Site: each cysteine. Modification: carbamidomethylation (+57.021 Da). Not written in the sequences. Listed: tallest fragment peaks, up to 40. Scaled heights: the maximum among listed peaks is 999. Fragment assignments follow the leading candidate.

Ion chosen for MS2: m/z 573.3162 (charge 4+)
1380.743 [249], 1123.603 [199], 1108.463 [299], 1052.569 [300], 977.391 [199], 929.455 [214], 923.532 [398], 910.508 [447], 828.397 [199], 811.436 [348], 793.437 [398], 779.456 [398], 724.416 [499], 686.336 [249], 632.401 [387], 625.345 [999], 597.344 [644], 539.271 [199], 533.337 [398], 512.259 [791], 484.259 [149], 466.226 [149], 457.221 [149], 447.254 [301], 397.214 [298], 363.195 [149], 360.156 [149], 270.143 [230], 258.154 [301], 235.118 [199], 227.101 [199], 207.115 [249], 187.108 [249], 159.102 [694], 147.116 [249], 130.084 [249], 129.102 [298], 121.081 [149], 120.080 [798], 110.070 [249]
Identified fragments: 533.337 = y5 | 632.401 = y6 +V | 779.456 = y7 +F | 923.532 = y9 +GS | 1052.569 = y10 +E | 1123.603 = y11 +A | 1380.743 = y14 +LSG | 512.259 = b5 | 625.345 = b6 +L | 724.416 = b7 +V | 811.436 = b8 +S | 910.508 = b9 +V | 129.102 = y1-H2O | 130.084 = y1-NH3 | 793.437 = b8-H2O | 397.214 = b8-H2O++ | 447.254 = b9-NH3++ | 187.108 = int VS | 120.080 = Imm-F
Best candidate: RPSGNLVSVLSGAEGSFVSSLVK [99%]
Mods: none | Formula: C100H168N28O33 | Monoisotopic mass: 2289.2329 Da | Precursor mass error: +1.2 ppm | Backbone bonds with an ion: 11 of 22 | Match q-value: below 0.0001 | Protein: Regenerating islet-derived protein 3-alpha (REG3A, Q06141) | Organism: Homo sapiens | Measured neutral mass: 2289.236 Da | Residues the ladder does not order: R1-N5, L10-G12, G15-S16, S19-K23

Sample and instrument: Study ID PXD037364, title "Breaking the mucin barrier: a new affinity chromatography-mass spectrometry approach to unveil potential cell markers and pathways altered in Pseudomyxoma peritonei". Organisms in this study: Homo sapiens and Trypanosoma cruzi cruzi. The proteins were cleaved with trypsin. What were the spectra measured on? TripleTOF 6600.